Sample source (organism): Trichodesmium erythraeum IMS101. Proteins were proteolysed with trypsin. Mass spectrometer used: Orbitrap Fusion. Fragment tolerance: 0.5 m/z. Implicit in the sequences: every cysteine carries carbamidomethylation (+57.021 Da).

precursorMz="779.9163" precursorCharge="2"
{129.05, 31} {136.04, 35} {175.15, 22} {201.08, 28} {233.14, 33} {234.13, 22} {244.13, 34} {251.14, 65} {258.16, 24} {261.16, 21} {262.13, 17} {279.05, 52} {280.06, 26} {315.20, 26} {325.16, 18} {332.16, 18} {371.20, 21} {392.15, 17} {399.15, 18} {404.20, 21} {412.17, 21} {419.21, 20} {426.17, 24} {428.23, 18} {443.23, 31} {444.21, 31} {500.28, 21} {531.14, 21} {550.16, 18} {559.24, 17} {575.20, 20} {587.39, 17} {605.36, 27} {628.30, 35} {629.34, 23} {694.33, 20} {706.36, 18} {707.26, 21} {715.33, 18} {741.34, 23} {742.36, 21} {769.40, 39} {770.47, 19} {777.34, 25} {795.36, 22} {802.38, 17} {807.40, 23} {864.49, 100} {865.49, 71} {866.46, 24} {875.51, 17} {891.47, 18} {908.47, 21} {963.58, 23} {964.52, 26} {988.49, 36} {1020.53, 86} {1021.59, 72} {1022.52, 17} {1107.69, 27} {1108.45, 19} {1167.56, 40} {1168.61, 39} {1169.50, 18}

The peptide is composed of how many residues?
It has 14 residues.

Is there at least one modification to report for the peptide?
No reportable modification.

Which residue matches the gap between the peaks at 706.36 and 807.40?
gap=101.04; residue=threonine (T); residue mass=101.05

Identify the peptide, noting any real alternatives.
DYLFGVGTTGLIFR
ID confidence: 0.99

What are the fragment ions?
175.15: y(1); 605.36: y(5); 706.36: y(6); 807.40: y(7); 404.20: y(7)^2; 864.49: y(8); 963.58: y(9); 1020.53: y(10); 1167.56: y(11); 279.05: b(2); 392.15: b(3); 587.39: y(5)-H2O; 251.14: a(2); 136.04: Y immonium; 865.49: y(8) isotope

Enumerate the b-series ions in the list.
b2 and b3.

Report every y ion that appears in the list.
y1, y5, y6, y7, y8, y9, y10 and y11.